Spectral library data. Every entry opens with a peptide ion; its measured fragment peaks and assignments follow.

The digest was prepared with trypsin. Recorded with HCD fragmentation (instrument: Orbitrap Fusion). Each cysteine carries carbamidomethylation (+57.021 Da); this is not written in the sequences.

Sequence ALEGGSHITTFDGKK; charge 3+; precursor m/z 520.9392
133.04 5
136.07 12
143.12 21
147.11 18 y1
149.04 4
157.13 100 a2
171.11 15
173.13 4
173.46 6
175.12 8
182.13 4
183.11 6
185.13 36 b2
185.16 4
186.12 9 int GK
187.11 4
187.14 8 int IT-28
200.14 13
201.12 4
210.12 3
215.14 10 int IT
228.13 8
243.13 4 int LE
260.20 4
265.12 5
281.05 4
299.06 19
332.23 18 y3
339.14 4 int GGSH
408.71 6
415.03 5
447.25 5 y4
450.17 7
452.22 4
468.18 6
498.26 12
510.24 3
524.28 3
535.23 5
545.30 6
553.27 6
563.25 5
581.26 8
594.32 4 y5
624.32 19 y12^2+
636.26 5
648.32 4
660.36 4
679.83 18 y13-18^2+
688.84 38 y13^2+
695.37 6 y6
708.36 5
715.40 4
718.33 5
740.36 10
749.36 5
767.30 7
796.41 21 y7
816.40 13
831.41 5
866.37 7
868.39 9
909.50 11 y8
1045.45 5
How sure: 99%

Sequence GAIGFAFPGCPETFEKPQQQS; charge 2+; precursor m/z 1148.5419
173.46 25
175.12 20
197.13 15
205.10 19
226.12 14
231.11 24
240.10 11
242.15 13 b3
257.12 11
276.13 48 int GFA
287.12 10
299.17 19 b4
302.15 15 int FPG
315.11 50 int PGC
318.18 13 int IGF
333.15 30
344.15 12 y3-18
344.19 33
347.17 14
354.17 15 int PQQ
361.22 13
362.16 12 y3
376.19 21
389.22 12 int AIGF
401.22 37
404.19 77
415.23 28
418.24 21 a5
446.24 18 b5
449.22 26
472.25 23
482.23 11 int PQQQ
489.28 37 a6
499.26 14 b6-18
506.23 10
517.27 53 b6
523.26 27
541.20 17 int PGCPE
548.28 24
551.26 50
562.30 10
587.27 56 y5
604.26 18 int PETFE
619.32 19
636.35 26 a7
646.33 18 b7-18
659.81 10 y11^2+
664.34 19 b7
715.37 36 y6
732.35 25 int PETFEK
789.32 11
844.41 11 y7
864.41 10
918.36 14
976.47 29
978.45 11 b10
1046.45 45
1092.52 16 y9
1275.55 43
1318.62 55 y11
1398.83 11
1527.67 11
1632.72 100 y14
1779.80 12 y15
How sure: 99%